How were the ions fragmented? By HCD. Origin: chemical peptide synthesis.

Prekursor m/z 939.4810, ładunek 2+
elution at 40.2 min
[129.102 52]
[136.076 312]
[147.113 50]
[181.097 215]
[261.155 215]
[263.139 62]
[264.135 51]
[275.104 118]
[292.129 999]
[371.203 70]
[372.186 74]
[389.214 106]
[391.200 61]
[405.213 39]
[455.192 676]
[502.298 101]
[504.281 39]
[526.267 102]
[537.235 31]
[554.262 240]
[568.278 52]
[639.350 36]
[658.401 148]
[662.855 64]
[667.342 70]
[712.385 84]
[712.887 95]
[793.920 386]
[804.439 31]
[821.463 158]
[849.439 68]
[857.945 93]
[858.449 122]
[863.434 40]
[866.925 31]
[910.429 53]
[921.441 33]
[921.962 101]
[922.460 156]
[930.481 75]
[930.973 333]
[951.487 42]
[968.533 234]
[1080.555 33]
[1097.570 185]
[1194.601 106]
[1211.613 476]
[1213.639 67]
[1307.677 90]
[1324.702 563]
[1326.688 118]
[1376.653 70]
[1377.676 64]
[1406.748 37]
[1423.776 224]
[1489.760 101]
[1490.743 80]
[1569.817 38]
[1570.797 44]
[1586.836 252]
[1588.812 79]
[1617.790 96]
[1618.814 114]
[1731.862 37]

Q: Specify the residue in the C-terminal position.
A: Lysine, i.e. K.

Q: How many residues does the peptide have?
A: It contains 14 residues.

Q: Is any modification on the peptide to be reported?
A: The answer is no.

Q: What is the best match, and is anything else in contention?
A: YQYVLNEFYRIQNK
Probability: 0.99

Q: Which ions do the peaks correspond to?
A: b2+ 292.129 | b3+ 455.192 | y10+ 1324.702 | y9+ 1211.613 | y12++ 793.920 | p-NH3++ 930.973 | Y immonium 136.076 | y12+ 1586.836 | b4+ 554.262 | y7+ 968.533 | y11+ 1423.776 | y2+ 261.155 | y8+ 1097.570 | y6+ 821.463 | y5+ 658.401 | y13++ isotope 858.449 | b2-NH3+ 275.104 | y3+ 389.214 | y9-NH3+ 1194.601 | a4+ 526.267 | b11+ 1489.760 | y4+ 502.298 | b12+ 1617.790 | y11++ isotope 712.887 | y13++ 857.945 | y10-NH3+ 1307.677 | y11++ 712.385 | p-H2O++ 930.481 | y3-NH3+ 372.186 | b10+ 1376.653 | b5+ 667.342 | y3-H2O+ 371.203 | y13-NH3++ 849.439 | y10++ 662.855 | internal YV 263.139 | internal QYV 391.200 | b7+ 910.429 | y1-H2O+ 129.102 | a2+ 264.135 | y1+ 147.113 | internal QYVL 504.281 | y12-NH3+ 1569.817 | y11-NH3+ 1406.748 | b13+ 1731.862 | a5+ 639.350 | y8-NH3+ 1080.555 | y6-NH3+ 804.439 | b4-NH3+ 537.235

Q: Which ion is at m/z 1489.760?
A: The ion b11+ accounts for m/z 1489.760: the first 11 residues (YQYVLNEFYRI), charge 1+.